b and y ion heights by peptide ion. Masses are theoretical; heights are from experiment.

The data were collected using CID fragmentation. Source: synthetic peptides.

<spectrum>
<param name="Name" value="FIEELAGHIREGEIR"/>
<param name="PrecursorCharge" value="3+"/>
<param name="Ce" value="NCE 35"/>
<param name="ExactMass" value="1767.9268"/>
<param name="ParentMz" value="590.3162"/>
<Mz>175.119 209.126 261.160 288.203 302.158 380.209 390.202 417.246 436.751 449.227 474.267 505.281 505.769 519.245 533.791 569.310 583.819 603.310 625.852 632.329 648.341 676.852 690.373 703.366 741.373 754.894 759.411 760.388 811.436 872.495 897.446 1009.554 1010.531 1066.575 1137.612 1166.632</Mz>
<h>0.4 0.1 4.5 5.7 0.1 1.2 1.5 0.6 1.4 0.3 1.2 3.8 3.8 2.5 12.5 9.7 2.3 0.8 13.1 1.2 0.8 0.9 17.6 1.3 12.3 100.0 1.1 1.6 5.7 0.1 0.7 0.2 0.5 0.1 0.1 0.1</h>
<ion>"y1" "y3^2" "b2" "y2" "y5^2" "y6^2" "b3" "y3" "y7^2" "b8^2" "y4" "y8^2" "b9^2" "b4" "y9^2" "y10^2" "b10^2" "y5" "y11^2" "b5" "b11^2" "b12^2" "y12^2" "b6" "b13^2" "y13^2" "y6" "b7" "y14^2" "y7" "b8" "y8" "b9" "y9" "y10" "b10"</ion>
</spectrum>

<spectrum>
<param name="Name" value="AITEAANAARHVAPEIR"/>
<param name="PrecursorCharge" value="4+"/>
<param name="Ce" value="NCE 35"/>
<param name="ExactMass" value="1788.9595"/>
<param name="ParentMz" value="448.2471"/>
<Mz>175.119 185.128 209.126 257.653 274.492 286.176 288.203 293.171 326.526 342.706 350.205 369.528 402.551 411.235 411.899 415.219 417.246 426.230 435.578 458.581 459.257 485.259 486.256 489.286 501.595 502.271 514.298 524.804 535.953 539.290 553.789 560.323 573.648 585.336 603.323 617.344 671.336 684.404 687.368 688.381 751.889 752.903 808.431 813.410 821.463 969.511 977.564</Mz>
<h>0.2 4.5 0.1 5.2 0.1 0.6 2.0 0.4 0.1 0.2 0.1 0.2 3.2 0.6 0.4 0.3 0.6 2.4 1.3 0.1 2.1 0.1 0.2 0.1 0.2 4.3 6.0 0.3 100.0 0.4 0.2 0.4 1.2 0.6 0.2 0.3 0.1 0.1 0.1 0.3 0.1 0.1 0.1 0.1 0.1 0.1 0.1</h>
<ion>"y1" "b2" "y3^2" "y4^2" "y7^3" "b3" "y2" "y5^2" "y8^3" "y6^2" "y9^3" "b11^3" "b12^3" "y7^2" "y11^3" "b4" "y3" "b13^3" "y12^3" "b14^3" "y13^3" "b10^2" "b5" "y8^2" "b15^3" "y14^3" "y4" "y9^2" "y15^3" "b16^3" "b11^2" "y10^2" "y16^3" "y5" "b12^2" "y11^2" "b7" "y6" "b14^2" "y13^2" "b15^2" "y14^2" "b16^2" "b9" "y7" "b10" "y8"</ion>
</spectrum>

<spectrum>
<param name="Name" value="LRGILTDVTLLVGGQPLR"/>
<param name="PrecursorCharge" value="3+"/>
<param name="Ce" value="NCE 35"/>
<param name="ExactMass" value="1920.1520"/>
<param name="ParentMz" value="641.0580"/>
<Mz>193.132 257.161 270.192 277.195 288.203 314.182 327.214 363.716 385.232 385.256 420.259 440.298 485.290 513.314 527.324 541.832 553.382 570.336 576.859 598.374 627.357 647.908 654.430 676.419 684.896 704.930 726.426 741.438 768.959 769.457 797.980 817.485 826.491 839.510 868.525 874.027 904.541 952.594 969.573 1053.641 1082.657 1195.741 1294.809</Mz>
<h>0.2 0.1 0.6 0.2 1.1 0.5 0.9 3.2 44.4 44.4 2.1 0.8 3.7 15.6 5.2 24.9 15.0 61.2 2.4 53.8 100.0 5.6 3.8 49.7 1.2 20.4 35.8 0.6 82.1 82.1 1.7 2.4 2.0 11.5 3.1 19.9 1.6 1.1 3.1 0.9 7.5 3.5 0.3</h>
<ion>"y3^2" "y4^2" "b2" "b5^2" "y2" "y6^2" "b3" "y7^2" "b7^2" "y3" "y8^2" "b4" "b9^2" "y4" "y10^2" "b10^2" "b5" "y5" "y11^2" "b11^2" "y6" "b12^2" "b6" "b13^2" "y13^2" "b14^2" "y7" "y14^2" "b15^2" "b7" "y15^2" "b16^2" "y16^2" "y8" "b8" "b17^2" "y17^2" "y9" "b9" "y10" "b10" "b11" "b12"</ion>
</spectrum>

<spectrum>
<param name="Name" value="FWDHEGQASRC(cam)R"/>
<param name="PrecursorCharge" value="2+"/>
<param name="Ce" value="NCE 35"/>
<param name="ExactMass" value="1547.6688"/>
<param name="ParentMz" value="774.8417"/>
<Mz>334.155 335.150 386.656 389.193 417.704 449.182 482.225 486.204 491.251 529.720 550.754 578.283 586.241 607.771 608.268 649.320 701.307 715.283 777.378 834.400 900.363 963.443 971.401 1058.433 1100.501 1214.534 1215.528 1374.564</Mz>
<h>1.4 1.3 0.1 0.1 4.5 0.5 0.8 0.1 0.2 0.6 100.0 1.3 1.2 0.5 3.8 0.8 1.0 7.1 0.1 7.7 1.0 0.5 0.9 0.5 0.2 0.9 0.8 0.8</h>
<ion>"b2" "y2" "b6^2" "y6^2" "y7^2" "b3" "y8^2" "b8^2" "y3" "b9^2" "y9^2" "y4" "b4" "b10^2" "y10^2" "y5" "y11^2" "b5" "y6" "y7" "b7" "y8" "b8" "b9" "y9" "b10" "y10" "b11"</ion>
</spectrum>

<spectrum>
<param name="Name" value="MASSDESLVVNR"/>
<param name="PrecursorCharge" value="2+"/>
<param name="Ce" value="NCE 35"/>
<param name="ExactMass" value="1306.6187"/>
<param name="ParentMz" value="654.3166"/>
<Mz>203.085 289.162 290.117 344.211 377.149 388.230 466.246 487.299 492.176 553.278 588.796 600.383 621.218 687.415 708.250 816.457 821.335 920.403 931.484 1018.516 1019.471 1105.548 1133.514 1176.585</Mz>
<h>10.5 34.3 12.3 2.7 1.9 100.0 1.4 89.9 17.9 28.5 14.9 38.2 32.9 54.7 8.6 45.5 25.3 57.6 30.3 35.6 36.6 74.9 13.4 8.2</h>
<ion>"b2" "y2" "b3" "y6^2" "b4" "y3" "y8^2" "y4" "b5" "y10^2" "y11^2" "y5" "b6" "y6" "b7" "y7" "b8" "b9" "y8" "y9" "b10" "y10" "b11" "y11"</ion>
</spectrum>

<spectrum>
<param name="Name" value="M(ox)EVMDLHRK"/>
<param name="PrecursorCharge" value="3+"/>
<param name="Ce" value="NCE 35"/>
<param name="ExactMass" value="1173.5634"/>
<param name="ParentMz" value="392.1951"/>
<Mz>147.113 220.640 277.085 277.182 303.214 376.154 400.216 436.686 440.273 449.750 507.194 514.271 514.736 553.357 622.221 668.384 735.305</Mz>
<h>2.3 3.1 100.0 100.0 2.3 8.3 19.5 1.3 4.0 52.4 1.4 18.4 18.4 1.3 18.0 0.5 0.4</h>
<ion>"y1" "y3^2" "b2" "y4^2" "y2" "b3" "y6^2" "b7^2" "y3" "y7^2" "b4" "y8^2" "b8^2" "y4" "b5" "y5" "b6"</ion>
</spectrum>

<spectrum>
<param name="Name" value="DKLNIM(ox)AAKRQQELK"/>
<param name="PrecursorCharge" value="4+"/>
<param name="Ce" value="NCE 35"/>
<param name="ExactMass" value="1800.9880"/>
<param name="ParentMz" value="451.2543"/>
<Mz>147.113 179.110 195.123 236.132 244.129 260.197 292.674 323.182 334.520 357.880 366.191 386.553 389.239 401.233 406.892 429.240 437.229 444.587 465.280 471.256 500.799 501.276 514.940 517.298 536.317 552.635 579.327 584.340 609.835 643.356 645.357 666.377 707.385 723.398 731.376 771.906 801.458 802.413 828.448 873.450 929.553 1000.590 1001.545 1071.627 1157.646 1218.662</Mz>
<h>4.5 0.1 0.5 0.5 6.1 32.0 0.7 1.0 5.3 11.2 5.2 3.2 1.5 3.1 38.0 3.9 7.2 0.1 10.2 16.5 21.9 21.9 100.0 2.7 50.8 24.5 3.3 15.4 23.3 0.8 1.6 15.7 4.1 8.2 2.1 1.0 0.7 2.0 0.1 0.6 0.1 0.1 0.1 0.1 0.1 0.1</h>
<ion>"y1" "b3^2" "y3^2" "b4^2" "b2" "y2" "b5^2" "y5^2" "b9^3" "y9^3" "b6^2" "b10^3" "y3" "y6^2" "y10^3" "b11^3" "b8^2" "y11^3" "y7^2" "b4" "y8^2" "b9^2" "b13^3" "y4" "y9^2" "b14^3" "b10^2" "b5" "y10^2" "b11^2" "y5" "y11^2" "b12^2" "y12^2" "b6" "b13^2" "y6" "b7" "b14^2" "b8" "y7" "y8" "b9" "y9" "b10" "y10"</ion>
</spectrum>

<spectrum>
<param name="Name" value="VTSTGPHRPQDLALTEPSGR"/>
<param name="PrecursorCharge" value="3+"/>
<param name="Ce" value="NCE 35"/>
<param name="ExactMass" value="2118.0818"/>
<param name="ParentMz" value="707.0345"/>
<Mz>201.123 232.140 273.138 288.155 319.172 380.203 389.203 415.722 416.225 418.722 446.225 467.249 472.264 531.278 543.277 545.268 588.791 593.807 642.333 645.333 646.315 680.852 720.384 737.394 759.400 787.918 788.913 830.437 836.437 837.440 852.439 900.966 933.490 943.521 944.482 959.990 972.992 1058.548 1061.549 1176.576 1186.606 1283.659 1289.660 1360.697 1473.781 1703.871</Mz>
<h>0.8 1.1 0.3 0.7 0.9 2.1 0.5 0.4 62.1 3.2 1.8 0.8 0.7 9.7 2.8 22.3 48.4 4.5 23.5 37.6 73.9 67.1 32.8 57.1 46.8 25.6 13.9 34.2 20.4 92.9 50.9 0.4 3.2 30.7 15.7 100.0 1.2 4.8 0.7 1.4 0.8 3.5 0.7 1.5 0.5 0.1</h>
<ion>"b2" "y2" "y5^2" "b3" "y3" "y7^2" "b4" "y8^2" "y4" "b8^2" "b5" "b9^2" "y9^2" "b10^2" "b6" "y5" "b11^2" "y11^2" "y12^2" "b12^2" "y6" "b13^2" "y13^2" "b14^2" "y7" "b15^2" "y14^2" "y8" "b8" "y15^2" "b16^2" "b17^2" "b9" "y9" "b18^2" "y18^2" "b19^2" "y10" "b10" "b11" "y11" "y12" "b12" "b13" "b14" "b16"</ion>
</spectrum>

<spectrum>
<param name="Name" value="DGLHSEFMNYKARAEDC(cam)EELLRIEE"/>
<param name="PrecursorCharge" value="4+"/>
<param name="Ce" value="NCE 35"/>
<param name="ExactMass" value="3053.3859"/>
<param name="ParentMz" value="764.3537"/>
<Mz>277.103 286.140 320.140 330.190 386.732 390.187 423.199 441.533 451.253 459.195 465.212 510.231 516.216 517.245 546.288 554.598 578.277 583.939 595.790 597.748 620.976 622.281 639.273 653.303 659.372 675.330 675.625 697.314 713.344 717.824 718.639 753.343 757.024 772.456 775.364 786.342 799.348 806.047 810.883 831.394 849.061 866.912 875.404 878.072 889.076 901.499 917.382 923.758 930.960 932.918 961.453 980.460 1012.491 1012.933 1030.542 1031.425 1069.513 1077.454 1141.976 1190.572 1194.488 1198.518 1305.599 1385.134 1389.652 1393.620 1441.676 1505.679 1549.722</Mz>
<h>2.5 0.7 0.9 2.2 5.4 5.1 13.8 3.1 2.4 1.8 2.7 4.6 5.7 2.4 32.9 3.2 7.1 17.5 5.9 7.0 15.6 53.0 20.8 4.0 68.0 22.2 22.2 8.9 20.2 15.1 30.3 28.8 13.8 42.1 4.4 13.0 23.8 20.7 10.4 17.5 19.3 67.4 26.5 100.0 20.5 41.9 25.8 63.0 58.2 26.5 12.4 8.1 26.3 26.3 15.3 16.1 20.3 8.5 13.6 26.2 11.3 5.5 2.4 0.5 0.7 0.5 0.2 1.1 0.2</h>
<ion>"y2" "b3" "b6^2" "y5^2" "y6^2" "y3" "b4" "b11^3" "y7^2" "b8^2" "b12^3" "b5" "b9^2" "b13^3" "y4" "y13^3" "y14^3" "b15^3" "y9^2" "b10^2" "y15^3" "b16^3" "b6" "y10^2" "y5" "y16^3" "b17^3" "b12^2" "y17^3" "y11^2" "b18^3" "y12^2" "y18^3" "y6" "b13^2" "b7" "b20^3" "y19^3" "b14^2" "y13^2" "y20^3" "y14^2" "b15^2" "y21^3" "b22^3" "y7" "b8" "y22^3" "y15^2" "b16^2" "y23^3" "y24^3" "y16^2" "b17^2" "y8" "b9" "y17^2" "b18^2" "b19^2" "y9" "b10" "b20^2" "y10" "y22^2" "b23^2" "b12" "y23^2" "y12" "b13"</ion>
</spectrum>

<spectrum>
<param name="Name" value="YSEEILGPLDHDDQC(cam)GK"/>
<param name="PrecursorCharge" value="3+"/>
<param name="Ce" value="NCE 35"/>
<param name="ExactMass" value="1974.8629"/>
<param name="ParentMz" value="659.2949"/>
<Mz>204.134 251.103 304.129 361.642 364.165 380.145 430.172 487.685 492.223 509.188 544.227 592.754 607.250 621.264 622.272 627.804 677.806 685.317 722.277 734.348 735.356 742.831 792.377 798.870 859.336 863.391 889.430 906.907 915.386 974.363 1002.514 1087.447 1117.541 1184.500 1241.521 1354.606 1467.690</Mz>
<h>0.1 3.8 0.1 0.2 0.6 1.3 1.2 0.9 2.9 5.3 1.1 16.9 1.6 100.0 24.6 1.1 68.6 0.4 1.2 27.4 19.4 1.0 2.6 24.8 1.8 53.2 0.8 20.8 0.7 0.9 0.2 0.1 0.2 0.3 0.4 0.1 0.1</h>
<ion>"y2" "b2" "y5^2" "y6^2" "y3" "b3" "y7^2" "y8^2" "y4" "b4" "y9^2" "y10^2" "y5" "y11^2" "b5" "b11^2" "y12^2" "b12^2" "y6" "y13^2" "b6" "b13^2" "b7" "y14^2" "y7" "y15^2" "b8" "y16^2" "b16^2" "y8" "b9" "y9" "b10" "y10" "y11" "y12" "y13"</ion>
</spectrum>

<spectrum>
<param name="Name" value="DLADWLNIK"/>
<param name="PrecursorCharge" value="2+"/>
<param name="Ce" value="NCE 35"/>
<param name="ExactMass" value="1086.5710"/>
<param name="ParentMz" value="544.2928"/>
<Mz>229.118 244.166 260.197 300.155 374.240 394.719 415.182 430.237 487.324 601.262 673.403 714.346 788.430 828.389 859.467 941.473</Mz>
<h>28.4 2.0 3.5 16.5 22.1 1.4 14.6 8.0 29.1 12.3 23.3 26.2 39.7 5.4 100.0 5.2</h>
<ion>"b2" "y4^2" "y2" "b3" "y3" "y6^2" "b4" "y7^2" "y4" "b5" "y5" "b6" "y6" "b7" "y7" "b8"</ion>
</spectrum>

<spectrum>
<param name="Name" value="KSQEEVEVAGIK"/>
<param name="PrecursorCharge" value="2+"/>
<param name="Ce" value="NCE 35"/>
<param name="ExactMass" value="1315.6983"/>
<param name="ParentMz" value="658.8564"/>
<Mz>216.134 260.197 317.218 344.193 358.221 388.255 465.232 473.235 487.264 487.324 500.751 529.262 551.293 594.809 602.278 616.366 701.346 715.435 830.389 844.477 929.457 973.520 1000.495 1057.516 1101.579 1170.600 1188.611</Mz>
<h>7.7 3.0 14.1 3.5 1.4 20.3 1.4 8.7 25.8 25.8 2.3 1.9 2.9 2.8 5.8 23.3 9.8 29.6 19.2 38.1 13.6 41.1 14.6 36.2 23.5 37.0 100.0</h>
<ion>"b2" "y2" "y3" "b3" "y7^2" "y4" "b8^2" "b4" "y9^2" "y5" "b9^2" "b10^2" "y10^2" "y11^2" "b5" "y6" "b6" "y7" "b7" "y8" "b8" "y9" "b9" "b10" "y10" "b11" "y11"</ion>
</spectrum>

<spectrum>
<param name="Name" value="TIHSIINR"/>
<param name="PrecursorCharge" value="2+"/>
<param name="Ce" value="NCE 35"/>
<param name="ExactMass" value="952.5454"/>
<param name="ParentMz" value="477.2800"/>
<Mz>175.119 215.139 258.169 289.162 301.685 333.203 352.198 370.214 390.224 402.246 426.756 439.230 515.330 552.314 602.362 665.398 739.421 779.441</Mz>
<h>0.6 1.7 0.3 1.8 0.1 0.1 14.6 100.0 0.1 7.3 2.1 2.3 5.1 1.7 26.8 1.1 15.8 0.8</h>
<ion>"y1" "b2" "y4^2" "y2" "y5^2" "b6^2" "b3" "y6^2" "b7^2" "y3" "y7^2" "b4" "y4" "b5" "y5" "b6" "y6" "b7"</ion>
</spectrum>